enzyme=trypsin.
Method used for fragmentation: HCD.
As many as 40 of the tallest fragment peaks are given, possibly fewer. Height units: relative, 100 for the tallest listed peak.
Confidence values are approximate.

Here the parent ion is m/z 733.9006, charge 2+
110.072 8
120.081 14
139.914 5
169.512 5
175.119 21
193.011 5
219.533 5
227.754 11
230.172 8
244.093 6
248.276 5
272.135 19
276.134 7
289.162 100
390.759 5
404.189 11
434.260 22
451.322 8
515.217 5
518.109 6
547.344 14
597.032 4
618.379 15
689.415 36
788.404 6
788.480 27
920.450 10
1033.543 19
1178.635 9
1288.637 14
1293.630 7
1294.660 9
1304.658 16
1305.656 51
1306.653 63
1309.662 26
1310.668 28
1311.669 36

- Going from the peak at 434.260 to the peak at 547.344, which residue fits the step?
  The observed gap, 113.084, agrees with the residue mass of leucine or isoleucine (L/I), 113.084.

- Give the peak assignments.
  175.119 (y1 +R); 289.162 (y2 +N); 404.189 (y3 +D); 920.450 (y8); 1033.543 (y9 +I); 434.260 (b1 +[+304.2071]-E); 547.344 (b2 +I); 618.379 (b3 +A); 689.415 (b4 +A); 788.480 (b5 +V); 1178.635 (b8 +FQD); 272.135 (y2-NH3); 515.217 (y4-NH3); 244.093 (internal-QD); 276.134 (internal-FQ); 120.081 (imm(F))

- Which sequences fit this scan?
  - [+304.2071]-EIAAVFQDNR | confident, 99%

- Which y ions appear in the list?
  y1, y2, y3, y8 and y9.

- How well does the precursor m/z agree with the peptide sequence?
  The calculated m/z equals 733.8998; accordingly, the error equals +1.1 ppm.

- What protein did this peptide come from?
  Large ribosomal subunit protein uL10m (MRPL10, Q7Z7H8), residues 85 to 94.